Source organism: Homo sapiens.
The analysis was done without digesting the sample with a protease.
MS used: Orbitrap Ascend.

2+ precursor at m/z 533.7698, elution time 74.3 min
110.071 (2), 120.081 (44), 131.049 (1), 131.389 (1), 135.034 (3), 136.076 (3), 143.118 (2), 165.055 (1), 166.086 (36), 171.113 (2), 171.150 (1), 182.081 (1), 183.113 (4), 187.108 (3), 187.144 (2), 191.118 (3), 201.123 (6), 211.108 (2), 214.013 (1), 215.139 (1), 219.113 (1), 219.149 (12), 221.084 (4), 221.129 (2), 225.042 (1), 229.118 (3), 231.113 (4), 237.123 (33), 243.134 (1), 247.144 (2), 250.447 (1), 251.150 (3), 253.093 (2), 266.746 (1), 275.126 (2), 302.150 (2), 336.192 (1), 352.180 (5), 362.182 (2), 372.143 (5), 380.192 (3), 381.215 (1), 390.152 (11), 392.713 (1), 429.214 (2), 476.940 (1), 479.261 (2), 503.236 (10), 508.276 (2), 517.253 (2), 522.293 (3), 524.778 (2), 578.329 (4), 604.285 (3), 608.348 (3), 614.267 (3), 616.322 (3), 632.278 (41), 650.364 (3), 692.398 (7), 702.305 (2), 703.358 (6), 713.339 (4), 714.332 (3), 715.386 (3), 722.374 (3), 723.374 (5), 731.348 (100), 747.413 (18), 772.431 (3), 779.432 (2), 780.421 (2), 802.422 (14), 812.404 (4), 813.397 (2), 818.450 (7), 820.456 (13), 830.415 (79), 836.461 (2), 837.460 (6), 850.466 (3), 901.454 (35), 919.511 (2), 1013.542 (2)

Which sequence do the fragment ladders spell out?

The uncharged mass of the precursor at m/z 533.7698 (2+) is 1065.525 Da.

Series: y; read from: C-terminus; start: water plus a proton (19.018):
y1 166.086: +147.068 = F
y2 237.123: +71.037 = A
y3 336.192: +99.069 = V
From the end of the y ladder to the whole peptide (MH+): 730.34 = an unread stretch

The b ladder begins at 1.007 (a proton) and is read from the N-terminus:
b2 253.093: +252.086 = a gap that may be D + H (this step gives no order)
b3 390.152: +137.059 = H
b4 503.236: +113.084 = L/I
b5 632.278: +129.042 = E
b6 731.348: +99.070 = V
b7 830.415: +99.067 = V
b8 901.454: +71.039 = A
From the end of the b ladder to the whole peptide (MH+, less water): 147.07 = F

The steps fix <252.086>HLEVVAF, where a mass stands for residues that they leave open. Each L may be isoleucine.

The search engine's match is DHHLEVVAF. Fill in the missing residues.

DH weighs 252.086, for the gap of 252.086.
Calculated mass 1065.524 Da; observed 1065.525 Da.

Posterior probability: 0.99
Annotation:
| m/z | ion |
|---|---|
| 166.086 | y1 |
| 237.123 | y2 |
| 336.192 | y3 |
| 253.093 | b2 |
| 390.152 | b3 |
| 503.236 | b4 |
| 632.278 | b5 |
| 731.348 | b6 |
| 830.415 | b7 |
| 901.454 | b8 |
| 219.113 | y2-18 |
| 372.143 | b3-18 |
| 614.267 | b5-18 |
| 713.339 | b6-18 |
| 812.404 | b7-18 |
| 604.285 | a5 |
| 802.422 | a7 |
| 143.118 | internal VA-28 |
| 171.113 | internal VA |
| 201.123 | internal EV-28 |
| 211.108 | internal EV-18 |
| 215.139 | internal LE-28 |
| 229.118 | internal EV |
| 243.134 | internal LE |
| 251.150 | internal HL |
| 275.126 | internal HH |
| 362.182 | internal HLE-18 |
| 380.192 | internal HLE |
| 479.261 | internal HLEV |
| 517.253 | internal HHLE |
| 110.071 | imm. H |
| 120.081 | imm. F |